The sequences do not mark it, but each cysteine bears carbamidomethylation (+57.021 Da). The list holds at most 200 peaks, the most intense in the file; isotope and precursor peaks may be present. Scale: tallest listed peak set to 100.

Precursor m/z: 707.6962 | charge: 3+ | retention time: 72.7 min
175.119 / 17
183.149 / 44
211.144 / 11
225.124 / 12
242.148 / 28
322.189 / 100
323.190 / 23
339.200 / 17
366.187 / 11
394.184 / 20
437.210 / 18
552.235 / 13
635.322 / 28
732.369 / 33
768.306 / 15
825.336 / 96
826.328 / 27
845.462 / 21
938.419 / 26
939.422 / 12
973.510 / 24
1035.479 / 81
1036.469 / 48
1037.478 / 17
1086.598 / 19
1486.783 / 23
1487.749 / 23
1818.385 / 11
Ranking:
#1 LQANAHPIQLPIGSEDDFR | very high, 99%
PTMs: none; Elemental formula: C93H145N27O30; Monoisotopic mass: 2120.0651 Da; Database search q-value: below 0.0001; Protein: Elongation factor G (fusA, P64022)
Annotated peaks:
| m/z | ion |
|---|---|
| 175.119 | y1 |
| 183.149 | PI-CO internal |
| 211.144 | PI internal |
| 225.124 | b2-NH3 |
| 242.148 | b2 |
| 322.189 | y2 |
| 323.190 | y2 isotope |
| 339.200 | PIQ internal |
| 394.184 | ANAH internal |
| 437.210 | y3 |
| 552.235 | y4 |
| 635.322 | b6 |
| 732.369 | b7 |
| 768.306 | y6 |
| 825.336 | y7 |
| 845.462 | b8 |
| 938.419 | y8 |
| 939.422 | y8 isotope |
| 973.510 | b9 |
| 1035.479 | y9 |
| 1086.598 | b10 |
| 1486.783 | y13 |

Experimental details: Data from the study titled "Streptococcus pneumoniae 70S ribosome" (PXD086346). The specimen is from Streptococcus pneumoniae TIGR4. Recorded for this sample: strain: TIGR4; material: purified 70S ribosome; extract: in-gel trypsin digest, three gel slices. Digestion protease: trypsin. Mass spectrometer used: Q Exactive HF.